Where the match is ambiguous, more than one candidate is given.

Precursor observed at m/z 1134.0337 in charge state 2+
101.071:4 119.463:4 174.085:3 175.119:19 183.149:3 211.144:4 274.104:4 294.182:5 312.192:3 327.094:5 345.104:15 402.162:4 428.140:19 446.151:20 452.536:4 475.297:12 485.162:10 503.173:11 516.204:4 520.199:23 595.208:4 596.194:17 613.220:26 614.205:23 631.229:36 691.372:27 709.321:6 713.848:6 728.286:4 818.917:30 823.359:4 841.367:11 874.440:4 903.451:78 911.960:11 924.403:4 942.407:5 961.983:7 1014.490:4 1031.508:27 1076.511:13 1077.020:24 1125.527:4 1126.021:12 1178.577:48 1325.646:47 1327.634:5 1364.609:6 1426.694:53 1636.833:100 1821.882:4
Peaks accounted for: 175.12 y1; 475.30 y4; 691.37 y6; 903.45 y8; 1031.51 y9; 1178.58 y10; 1325.65 y11; 1426.69 y12; 713.85 y12 2+; 1636.83 y14; 818.92 y14 2+; 961.98 y17 2+; 1076.51 y20 2+; 345.10 b4; 446.15 b5; 503.17 b6; 631.23 b7; 728.29 b8; 841.37 b9; 942.41 b10; 1364.61 b13; 1014.49 y9-NH3; 874.44 y15-NH3 2+; 327.09 b4-H2O; 428.14 b5-H2O; 485.16 b6-H2O; 613.22 b7-H2O; 614.21 b7-NH3; 823.36 b9-H2O; 924.40 b10-H2O; 1125.53 precursor-NH3 2+; 183.15 internal PI-CO; 211.14 internal PI; 274.10 internal GDT; 294.18 internal PIT-H2O; 312.19 internal PIT; 402.16 internal DTGQ; 101.07 Imm-Q; 1077.02 y20 2+ isotope
Putative peptide: N[Deamidated]GGDTGQPITFFQPDSETAKR
Confidence: 99%
Modified residues: deamidation on N1; Monoisotopic mass: 2266.0502 Da; Precursor mass error: +1.2 ppm; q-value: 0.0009; Observed mass: 2266.053 Da; Stretches of unproven order: G2-D4, P14-D15, S16-E17, T18-K20

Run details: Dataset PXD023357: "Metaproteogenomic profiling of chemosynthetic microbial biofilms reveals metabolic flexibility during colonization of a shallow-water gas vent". Sample conditions: organism: microbial mat metagenome (Epsilon- and Gammaproteobacteria); material: filamentous microbial biofilm; setting: shallow-water marine gas vent, about 3 m depth; extract: total protein, Laemmli buffer and urea, in-gel trypsin digest; method: label-free nanoLC-MS/MS, C18, Q Exactive HF, data-dependent acquisition. Digested with trypsin.